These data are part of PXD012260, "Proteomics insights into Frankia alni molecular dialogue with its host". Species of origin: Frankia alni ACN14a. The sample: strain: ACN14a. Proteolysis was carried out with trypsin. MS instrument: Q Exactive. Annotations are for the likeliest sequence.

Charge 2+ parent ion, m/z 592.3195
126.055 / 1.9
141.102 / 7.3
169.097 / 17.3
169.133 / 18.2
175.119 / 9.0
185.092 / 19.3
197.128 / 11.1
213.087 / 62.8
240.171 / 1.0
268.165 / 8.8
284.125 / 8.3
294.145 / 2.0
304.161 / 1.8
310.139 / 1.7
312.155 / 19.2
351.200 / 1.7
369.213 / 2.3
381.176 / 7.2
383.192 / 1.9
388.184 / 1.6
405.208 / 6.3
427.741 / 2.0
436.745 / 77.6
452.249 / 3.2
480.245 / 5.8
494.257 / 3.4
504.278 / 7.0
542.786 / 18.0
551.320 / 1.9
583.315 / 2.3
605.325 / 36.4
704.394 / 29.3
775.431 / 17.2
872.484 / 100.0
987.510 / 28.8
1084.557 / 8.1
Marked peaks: internal PA-CO at 141.10, internal PA at 169.10, a2 at 169.13, y1 at 175.12, internal PD-CO at 185.09, b2 at 197.13, internal PD at 213.09, internal PAV at 268.17, internal DPA at 284.13, b3-H2O at 294.15, y2 at 304.16, internal PDP at 310.14, b3 at 312.16, internal PAVT at 369.21, internal PDPA at 381.18, internal DPAV at 383.19, y3-NH3 at 388.18, y3 at 405.21, y8-H2O++ at 427.74, y8++ at 436.75, a5 at 452.25, b5 at 480.25, y9++ at 494.26, y4 at 504.28, y10++ at 542.79, precursor-H2O++ at 583.32, y5 at 605.33, y6 at 704.39, y7 at 775.43, y8 at 872.48, y9 at 987.51, y10 at 1084.56
Shortlist:
- VPDPAVTVTER, secure
PTMs: none
Chemical formula: C51H86N14O18
Theoretical neutral mass: 1182.6245 Da
Precursor mass error: -0.0 ppm
Matched intensity: 99%
Bonds covered: 10 of 10
From protein: Stress-inducible protein putative adenine nucleotide-binding domain (FRAAL4243, Q0RHY8)
Protein positions: 72-82
Protein's organism: Frankia alni